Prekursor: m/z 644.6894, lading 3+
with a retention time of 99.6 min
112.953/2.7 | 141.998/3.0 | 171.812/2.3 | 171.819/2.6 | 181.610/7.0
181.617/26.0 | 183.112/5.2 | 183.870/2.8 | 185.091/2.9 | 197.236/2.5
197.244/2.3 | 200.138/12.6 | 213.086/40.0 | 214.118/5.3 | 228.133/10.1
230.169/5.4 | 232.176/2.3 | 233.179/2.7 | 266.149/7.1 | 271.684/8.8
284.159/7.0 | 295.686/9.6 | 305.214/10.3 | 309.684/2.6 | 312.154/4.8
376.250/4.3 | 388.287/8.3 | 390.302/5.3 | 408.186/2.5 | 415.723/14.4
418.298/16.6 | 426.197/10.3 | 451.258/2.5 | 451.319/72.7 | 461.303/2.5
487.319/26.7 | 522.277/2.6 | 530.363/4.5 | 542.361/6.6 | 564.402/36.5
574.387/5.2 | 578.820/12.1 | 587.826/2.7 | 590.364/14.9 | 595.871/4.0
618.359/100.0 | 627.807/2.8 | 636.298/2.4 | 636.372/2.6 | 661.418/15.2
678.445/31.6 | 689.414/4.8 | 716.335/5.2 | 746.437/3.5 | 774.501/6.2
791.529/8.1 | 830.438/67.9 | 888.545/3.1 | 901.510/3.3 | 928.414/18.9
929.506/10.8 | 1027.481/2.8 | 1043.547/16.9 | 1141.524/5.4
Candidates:
1. (tmtpro)-IS(ph)MPDVNLNLK(tmtpro) - 99%
PTMs: a TMTpro tag on the N-terminus, phosphorylation on S2 and a TMTpro tag on K11; Backbone bonds with an ion: 8 of 10; Taxon: Homo sapiens; Neutral mass: 1931.046 Da; Order taken from the database: S2-M3, P4-D5
Peak labels:
112.953/2.7 "unknown" | 141.998/3.0 "unknown" | 171.812/2.3 "unknown" | 171.819/2.6 "unknown" | 181.610/7.0 "unknown"
181.617/26.0 "unknown" | 183.112/5.2 "unknown" | 183.870/2.8 "unknown" | 185.091/2.9 "internal PD-CO" | 197.236/2.5 "unknown"
197.244/2.3 "unknown" | 200.138/12.6 "internal NL-CO" | 213.086/40.0 "internal PD" | 214.118/5.3 "internal VN" | 228.133/10.1 "internal NL"
230.169/5.4 "unknown" | 232.176/2.3 "unknown" | 233.179/2.7 "unknown" | 266.149/7.1 "unknown" | 271.684/8.8 "unknown"
284.159/7.0 "unknown" | 295.686/9.6 "unknown" | 305.214/10.3 "intact tag" | 309.684/2.6 "unknown" | 312.154/4.8 "internal PDV"
376.250/4.3 "unknown" | 388.287/8.3 "unknown" | 390.302/5.3 "a1" | 408.186/2.5 "unknown" | 415.723/14.4 "unknown"
418.298/16.6 "b1" | 426.197/10.3 "internal PDVN" | 451.258/2.5 "unknown" | 451.319/72.7 "y1" | 461.303/2.5 "unknown"
487.319/26.7 "b2-H3PO4" | 522.277/2.6 "unknown" | 530.363/4.5 "unknown" | 542.361/6.6 "unknown" | 564.402/36.5 "y2"
574.387/5.2 "unknown" | 578.820/12.1 "unknown" | 587.826/2.7 "unknown" | 590.364/14.9 "unknown" | 595.871/4.0 "unknown"
618.359/100.0 "b3-H3PO4" | 627.807/2.8 "unknown" | 636.298/2.4 "unknown" | 636.372/2.6 "unknown" | 661.418/15.2 "y3-NH3"
678.445/31.6 "y3" | 689.414/4.8 "unknown" | 716.335/5.2 "b3" | 746.437/3.5 "unknown" | 774.501/6.2 "y4-NH3"
791.529/8.1 "y4" | 830.438/67.9 "b5-H3PO4" | 888.545/3.1 "y5-NH3" | 901.510/3.3 "unknown" | 928.414/18.9 "b5"
929.506/10.8 "b6-H3PO4" | 1027.481/2.8 "b6" | 1043.547/16.9 "b7-H3PO4" | 1141.524/5.4 "b7"

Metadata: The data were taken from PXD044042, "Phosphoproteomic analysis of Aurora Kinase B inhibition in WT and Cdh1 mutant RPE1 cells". Material from Homo sapiens was analysed. Urea lysis, reduction/alkylation, LysC/trypsin digestion, TMT16 labelling, pooling, Fe-NTA phosphopeptide enrichment, StageTip desalting; hrMS2 on Orbitrap Eclipse (flow-through fractionated by basic reverse phase for RTS-SPS-MS3). The sample: strain: RPE1; material: cells; tmt mix: wild type and Cdh1 mutant, barasertib and untreated. Peptides were generated by digestion with trypsin. Instrument: Orbitrap Eclipse, HCD.